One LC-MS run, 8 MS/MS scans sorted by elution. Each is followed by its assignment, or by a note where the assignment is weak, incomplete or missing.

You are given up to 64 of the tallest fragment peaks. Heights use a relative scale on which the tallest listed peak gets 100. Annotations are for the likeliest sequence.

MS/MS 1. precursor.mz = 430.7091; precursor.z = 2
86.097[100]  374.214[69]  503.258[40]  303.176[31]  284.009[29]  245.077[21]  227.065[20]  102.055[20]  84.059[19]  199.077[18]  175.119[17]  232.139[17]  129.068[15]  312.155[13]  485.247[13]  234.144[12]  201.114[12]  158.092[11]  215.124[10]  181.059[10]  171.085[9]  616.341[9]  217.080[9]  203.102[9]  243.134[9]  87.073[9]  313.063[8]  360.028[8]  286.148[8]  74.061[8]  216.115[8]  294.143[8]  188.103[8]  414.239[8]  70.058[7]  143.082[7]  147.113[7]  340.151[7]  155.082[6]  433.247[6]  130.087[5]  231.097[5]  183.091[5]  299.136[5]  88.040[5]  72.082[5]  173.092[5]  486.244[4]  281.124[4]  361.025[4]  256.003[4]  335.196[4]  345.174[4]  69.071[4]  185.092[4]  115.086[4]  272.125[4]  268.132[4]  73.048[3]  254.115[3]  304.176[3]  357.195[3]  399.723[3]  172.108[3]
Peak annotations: y1 = 175.119, y2 = 232.139, y3 = 303.176, y4 = 374.214, y5 = 503.258, y6 = 616.341, b2 = 245.077, y1-NH3 = 158.092, y3-NH3 = 286.148, y5-H2O = 485.247, b2-H2O = 227.065, b3-H2O = 340.151, a1 = 102.055, a2 = 217.080, AA-CO internal = 115.086, AA internal = 143.082, IE internal = 243.134, EAA-H2O internal = 254.115, EAA internal = 272.125, L/I immonium = 86.097, D immonium = 88.040
Proposed sequence: EDIEAAGR
ID confidence: 99%

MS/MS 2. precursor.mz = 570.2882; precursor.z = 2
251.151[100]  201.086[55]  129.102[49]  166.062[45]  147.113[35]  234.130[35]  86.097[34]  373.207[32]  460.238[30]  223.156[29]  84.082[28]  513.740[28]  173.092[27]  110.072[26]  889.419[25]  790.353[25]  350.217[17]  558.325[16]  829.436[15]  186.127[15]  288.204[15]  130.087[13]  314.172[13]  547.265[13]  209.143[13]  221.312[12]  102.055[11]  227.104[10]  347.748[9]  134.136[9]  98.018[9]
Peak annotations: y1 = 147.113, y4 = 460.238, y5 = 547.265, y7 = 790.353, y8 = 889.419, y9^2 = 513.740, b2 = 251.151, b3 = 350.217, y1-H2O = 129.102, y1-NH3 = 130.087, a2 = 223.156, K-NH3 immonium = 84.082, L/I immonium = 86.097, E immonium = 102.055, H immonium = 110.072
Proposed sequence: LHVENSPESK
ID confidence: 99%

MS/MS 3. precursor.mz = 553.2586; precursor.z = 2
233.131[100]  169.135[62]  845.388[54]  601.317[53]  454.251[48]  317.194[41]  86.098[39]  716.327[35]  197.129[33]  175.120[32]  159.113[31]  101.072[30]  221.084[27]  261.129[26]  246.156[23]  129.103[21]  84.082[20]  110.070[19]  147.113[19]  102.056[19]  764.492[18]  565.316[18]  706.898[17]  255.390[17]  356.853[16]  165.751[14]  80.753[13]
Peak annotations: y1 = 175.120, y2 = 246.156, y3 = 317.194, y4 = 454.251, y5 = 601.317, y7 = 845.388, b2 = 261.129, b2-CH4SO = 197.129, a2 = 233.131, L/I immonium = 86.098, E immonium = 102.056, H immonium = 110.070
Proposed sequence: M(+15.99)LEDFHAAR
ID confidence: 99%

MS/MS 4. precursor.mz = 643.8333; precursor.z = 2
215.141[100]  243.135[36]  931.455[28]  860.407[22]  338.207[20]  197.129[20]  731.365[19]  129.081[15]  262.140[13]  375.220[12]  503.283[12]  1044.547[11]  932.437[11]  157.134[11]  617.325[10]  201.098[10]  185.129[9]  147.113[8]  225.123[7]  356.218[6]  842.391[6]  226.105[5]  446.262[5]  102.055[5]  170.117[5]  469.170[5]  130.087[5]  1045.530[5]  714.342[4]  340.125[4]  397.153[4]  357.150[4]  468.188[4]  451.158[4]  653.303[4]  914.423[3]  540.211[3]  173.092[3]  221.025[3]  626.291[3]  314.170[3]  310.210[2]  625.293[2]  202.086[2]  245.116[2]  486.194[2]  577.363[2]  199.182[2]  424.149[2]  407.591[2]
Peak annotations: y1 = 147.113, y2 = 262.140, y3 = 375.220, y4 = 446.262, y5 = 503.283, y6 = 617.325, y7 = 731.365, y8 = 860.407, y9 = 931.455, y10 = 1044.547, b2 = 243.135, b3 = 356.218, y1-NH3 = 130.087, y2-NH3 = 245.116, y7-NH3 = 714.342, y8-H2O = 842.391, y9-NH3 = 914.423, b2-H2O = 225.123, b3-H2O = 338.207, a1 = 102.055, a2 = 215.141, LA-CO internal = 157.134, LA internal = 185.129, LAE internal = 314.170, NNGA internal = 357.150
Proposed sequence: EILAENNGALDK
ID confidence: 50%
Not ruled out: EIIAENNGALDK (confidence 50%)
The I/L forms fit the peaks equally well.

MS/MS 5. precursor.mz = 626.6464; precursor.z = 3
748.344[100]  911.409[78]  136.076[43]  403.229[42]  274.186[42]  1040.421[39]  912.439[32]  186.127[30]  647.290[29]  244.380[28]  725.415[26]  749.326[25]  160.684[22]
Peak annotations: y2 = 274.186, y3 = 403.229, y5 = 647.290, y6 = 748.344, y7 = 911.409, Y immonium = 136.076
Proposed sequence: LGKPNSQIEYTEDEVR
ID confidence: 90%

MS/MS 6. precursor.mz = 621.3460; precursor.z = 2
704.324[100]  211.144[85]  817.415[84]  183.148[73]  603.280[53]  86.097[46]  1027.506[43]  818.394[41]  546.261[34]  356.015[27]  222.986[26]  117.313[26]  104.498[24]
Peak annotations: y5 = 546.261, y6 = 603.280, y7 = 704.324, y8 = 817.415, PL-CO internal = 183.148, PL internal = 211.144, L/I immonium = 86.097
Proposed sequence: ITPLLTGGGQER
ID confidence: 90%

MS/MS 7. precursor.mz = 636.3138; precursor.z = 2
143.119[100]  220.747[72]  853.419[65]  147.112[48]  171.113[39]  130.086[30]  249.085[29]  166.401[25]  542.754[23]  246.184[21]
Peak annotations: y1 = 147.112, y2 = 246.184, y7 = 853.419, b2 = 171.113, y1-NH3 = 130.086, y9-NH3^2 = 542.754, a2 = 143.119
Proposed sequence: AVTM(+15.99)SYEDLVK
ID confidence: 90%

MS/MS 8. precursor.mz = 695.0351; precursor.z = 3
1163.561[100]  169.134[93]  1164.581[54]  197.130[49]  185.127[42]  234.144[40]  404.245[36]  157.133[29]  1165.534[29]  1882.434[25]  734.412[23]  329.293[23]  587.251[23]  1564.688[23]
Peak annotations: y2 = 234.144, y4 = 404.245, y8 = 734.412, y12 = 1163.561, b2 = 185.127, a2 = 157.133
Proposed sequence: LAYPVFTKPSNMGSSVGISK
ID confidence: 90%

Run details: Organisms in this study: Streptococcus pneumoniae TIGR4 and Streptococcus pneumoniae D39. Cell lysates of Streptococcus pneumoniae strains TIGR4, a TIGR4 prp deletion mutant and D39 were fractionated by size-exclusion chromatography to identify an unknown protease. Protein bands from SDS-PAGE of the collected fractions were excised and identified by LC-MS/MS. The sample: strain: D39; genotype: wild type; material: cell lysate; extract: size-exclusion fractions 4-5, >10 kDa, SDS-PAGE band. Digestion protease: trypsin. The experiment used Q Exactive HF as its mass spectrometer.